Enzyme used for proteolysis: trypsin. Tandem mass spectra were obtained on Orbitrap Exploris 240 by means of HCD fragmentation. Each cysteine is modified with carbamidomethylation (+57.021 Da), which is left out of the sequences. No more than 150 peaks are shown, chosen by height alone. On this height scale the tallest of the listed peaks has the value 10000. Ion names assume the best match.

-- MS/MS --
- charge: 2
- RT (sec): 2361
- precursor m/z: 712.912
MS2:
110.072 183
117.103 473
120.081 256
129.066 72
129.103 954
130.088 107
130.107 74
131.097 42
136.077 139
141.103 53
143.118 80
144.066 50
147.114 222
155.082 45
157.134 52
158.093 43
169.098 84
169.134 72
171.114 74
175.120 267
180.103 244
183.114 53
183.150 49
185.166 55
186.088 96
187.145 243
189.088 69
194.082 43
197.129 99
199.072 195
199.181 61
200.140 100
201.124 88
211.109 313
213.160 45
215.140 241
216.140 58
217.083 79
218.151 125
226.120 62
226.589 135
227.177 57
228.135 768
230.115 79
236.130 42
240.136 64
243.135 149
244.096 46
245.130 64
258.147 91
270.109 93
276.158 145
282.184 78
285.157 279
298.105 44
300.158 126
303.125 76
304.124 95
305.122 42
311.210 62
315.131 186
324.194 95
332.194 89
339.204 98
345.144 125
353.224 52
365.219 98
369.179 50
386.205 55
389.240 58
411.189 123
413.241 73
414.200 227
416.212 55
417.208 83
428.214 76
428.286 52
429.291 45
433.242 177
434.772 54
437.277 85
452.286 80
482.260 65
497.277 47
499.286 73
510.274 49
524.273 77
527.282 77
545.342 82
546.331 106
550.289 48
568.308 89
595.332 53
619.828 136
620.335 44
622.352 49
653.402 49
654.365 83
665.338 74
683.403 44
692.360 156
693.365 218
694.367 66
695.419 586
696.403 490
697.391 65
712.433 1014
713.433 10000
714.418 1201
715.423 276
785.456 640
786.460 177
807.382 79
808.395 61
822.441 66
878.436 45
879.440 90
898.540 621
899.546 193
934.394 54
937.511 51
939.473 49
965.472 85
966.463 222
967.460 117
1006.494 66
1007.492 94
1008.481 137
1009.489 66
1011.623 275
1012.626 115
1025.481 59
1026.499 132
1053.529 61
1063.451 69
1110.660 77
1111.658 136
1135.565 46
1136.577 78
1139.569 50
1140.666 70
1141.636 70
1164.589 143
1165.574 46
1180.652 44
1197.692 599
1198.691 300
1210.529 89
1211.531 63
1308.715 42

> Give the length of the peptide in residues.
The peptide is 14 residues long.

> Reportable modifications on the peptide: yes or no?
Modifications to report: none.

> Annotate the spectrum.
y1-H2O at 129.103, y1-NH3 at 130.088, y1-H2O 13C at 130.107, y1 at 147.114, a2 at 200.140, y2-NH3 at 201.124, b2-NH3 at 211.109, y2 at 218.151, b2 at 228.135, int APA at 240.136, int LAP at 282.184, b3 at 285.157, int GEI at 300.158, int QGE at 315.131, y3 at 332.194, a4 at 386.205, int GEIL at 413.241, b4 at 414.200, y4-NH3 at 416.212, int QGEI at 428.214, y4 at 433.242, int PALTN at 497.277, a5 at 499.286, b5 at 527.282, y5 at 546.331, int PALTNA at 568.308, b6-H2O at 622.352, y13-H2O²⁺ at 654.365, y7-H2O at 696.403, y7-NH3 at 697.391, y8 at 785.456, y8 13C at 786.460, y9 at 898.540, y9 13C at 899.546, y10 at 1011.623, y10 13C at 1012.626, y11 at 1140.666, y12-NH3 at 1180.652, y12 at 1197.692, y12 13C at 1198.691, y13-NH3 at 1308.715

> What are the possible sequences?
VQGEILAPALTNAK
How sure: 99%

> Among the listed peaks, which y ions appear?
y1, y2, y3, y4, y5, y8, y9, y10, y11 and y12.

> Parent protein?
Probable transmembrane GTPase FZO-like, chloroplastic (FZL, Q1KPV0), residues 684 to 697 (other genes whose proteins hold it: 2).

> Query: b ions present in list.
b2, b3, b4 and b5.